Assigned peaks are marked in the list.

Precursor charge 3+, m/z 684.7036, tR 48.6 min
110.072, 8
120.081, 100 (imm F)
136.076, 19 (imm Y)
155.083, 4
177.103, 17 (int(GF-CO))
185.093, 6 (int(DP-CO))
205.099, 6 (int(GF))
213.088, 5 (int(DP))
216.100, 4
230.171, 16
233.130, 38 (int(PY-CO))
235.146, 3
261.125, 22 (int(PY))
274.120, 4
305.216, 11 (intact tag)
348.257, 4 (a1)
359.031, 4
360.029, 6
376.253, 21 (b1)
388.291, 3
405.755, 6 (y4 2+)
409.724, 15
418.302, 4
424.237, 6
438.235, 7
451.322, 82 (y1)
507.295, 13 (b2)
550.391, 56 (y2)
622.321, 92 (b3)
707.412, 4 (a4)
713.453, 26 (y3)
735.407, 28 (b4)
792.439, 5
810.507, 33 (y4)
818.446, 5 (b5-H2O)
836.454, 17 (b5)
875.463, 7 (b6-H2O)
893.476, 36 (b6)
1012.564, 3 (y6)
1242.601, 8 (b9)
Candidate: [TMTpro]-AMDLTGFSDPYVK[TMTpro] (high, 99%)
Modified residues: a TMTpro tag on the N-terminus and a TMTpro tag on K13; Formula: C81[13C]14H148N16[15N]4O27S; Calculated monoisotopic mass: 2051.0895 Da; Precursor error: -0.2 ppm; Backbone bonds with an ion: 11 of 12; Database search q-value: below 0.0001; Source protein: Synaptotagmin-3 (Syt3, O35681); Observed mass: 2051.089 Da

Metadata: Organism of origin: Mus musculus. Sample conditions: material: medial prefrontal cortex. Peptides were produced with trypsin as the protease. Tandem mass spectra were obtained on Orbitrap Fusion Lumos.